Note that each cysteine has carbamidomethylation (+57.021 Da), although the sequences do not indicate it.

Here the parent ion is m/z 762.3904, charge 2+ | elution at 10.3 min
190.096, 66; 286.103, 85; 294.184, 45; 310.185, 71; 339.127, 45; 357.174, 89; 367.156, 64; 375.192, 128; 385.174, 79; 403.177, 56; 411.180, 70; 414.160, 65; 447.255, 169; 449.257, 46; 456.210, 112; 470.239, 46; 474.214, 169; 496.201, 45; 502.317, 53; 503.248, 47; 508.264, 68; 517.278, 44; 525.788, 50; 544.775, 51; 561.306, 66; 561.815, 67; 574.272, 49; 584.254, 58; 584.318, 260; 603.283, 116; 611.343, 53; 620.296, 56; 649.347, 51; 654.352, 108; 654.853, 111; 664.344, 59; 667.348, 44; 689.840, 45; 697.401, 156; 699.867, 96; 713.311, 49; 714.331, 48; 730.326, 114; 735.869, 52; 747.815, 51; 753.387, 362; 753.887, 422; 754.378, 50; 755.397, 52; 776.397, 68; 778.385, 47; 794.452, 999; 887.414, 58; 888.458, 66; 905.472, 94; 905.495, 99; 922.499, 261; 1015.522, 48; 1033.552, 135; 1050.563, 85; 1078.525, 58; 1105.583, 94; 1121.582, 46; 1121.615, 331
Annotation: 447.255 -> y4, 584.318 -> y5 +H, 697.401 -> y6 +L, 794.452 -> y7 +P, 922.499 -> y8 +Q, 1050.563 -> y9 +Q, 525.788 -> y9++, 1121.615 -> y10 +A, 561.306 -> y10++, 654.352 -> y12++ +SV, 403.177 -> b4, 474.214 -> b5 +A, 730.326 -> b7 +QQ, 905.495 -> y8-NH3, 1033.552 -> y9-NH3, 517.278 -> y9-NH3++, 286.103 -> b3-H2O, 385.174 -> b4-H2O, 456.210 -> b5-H2O, 713.311 -> b7-NH3, 753.387 -> precursor-H2O++, 753.887 -> precursor-NH3++, 654.853 -> y12++ M+1
Candidates, best first: {"ESSVAQQPLHTAQK": 0.99}
Mods: none | Theoretical neutral mass: 1522.7740 Da | Error: -5.1 ppm | Cleavages seen: 8 of 13 | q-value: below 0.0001 | Peptide ends: one end was not made by the enzyme | Order not shown by the fragments: E1-S2, S3-V4, T11-K14

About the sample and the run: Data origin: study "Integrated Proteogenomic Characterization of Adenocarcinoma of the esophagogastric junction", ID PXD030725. Species of origin: Homo sapiens. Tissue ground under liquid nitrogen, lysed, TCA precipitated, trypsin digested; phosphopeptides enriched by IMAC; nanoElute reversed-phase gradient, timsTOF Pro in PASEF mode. The enzyme used for digestion was trypsin.